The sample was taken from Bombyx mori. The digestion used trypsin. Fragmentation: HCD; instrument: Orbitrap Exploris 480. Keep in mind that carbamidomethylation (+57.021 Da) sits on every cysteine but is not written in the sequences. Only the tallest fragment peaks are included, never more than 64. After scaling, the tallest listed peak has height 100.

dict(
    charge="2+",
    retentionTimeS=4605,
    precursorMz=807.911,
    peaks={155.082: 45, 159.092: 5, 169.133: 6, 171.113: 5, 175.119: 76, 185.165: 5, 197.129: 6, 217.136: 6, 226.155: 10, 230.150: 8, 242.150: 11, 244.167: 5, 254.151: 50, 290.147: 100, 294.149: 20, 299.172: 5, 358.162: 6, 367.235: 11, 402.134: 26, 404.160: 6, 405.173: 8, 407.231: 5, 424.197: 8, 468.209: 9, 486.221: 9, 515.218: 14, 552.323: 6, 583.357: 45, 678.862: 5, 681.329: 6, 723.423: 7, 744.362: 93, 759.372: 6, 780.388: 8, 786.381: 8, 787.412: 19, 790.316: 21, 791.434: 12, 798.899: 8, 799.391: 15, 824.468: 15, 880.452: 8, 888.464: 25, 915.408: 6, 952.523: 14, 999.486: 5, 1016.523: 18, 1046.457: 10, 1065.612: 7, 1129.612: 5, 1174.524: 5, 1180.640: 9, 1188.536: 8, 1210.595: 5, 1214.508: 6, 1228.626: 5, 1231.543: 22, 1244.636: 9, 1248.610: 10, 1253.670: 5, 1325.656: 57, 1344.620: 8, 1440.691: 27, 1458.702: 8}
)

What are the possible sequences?
AGLEDLQTGM(ox)PPLTR
Est. probability: 0.99

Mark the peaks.
- 175.119: y1
- 583.357: y5
- 787.412: y7
- 888.464: y8
- 1016.523: y9
- 1129.612: y10
- 1244.636: y11
- 242.150: b3
- 486.221: b5
- 824.468: y8-CH4SO
- 952.523: y9-CH4SO
- 999.486: y9-NH3
- 1065.612: y10-CH4SO
- 1180.640: y11-CH4SO
- 468.209: b5-H2O
- 358.162: internal-LED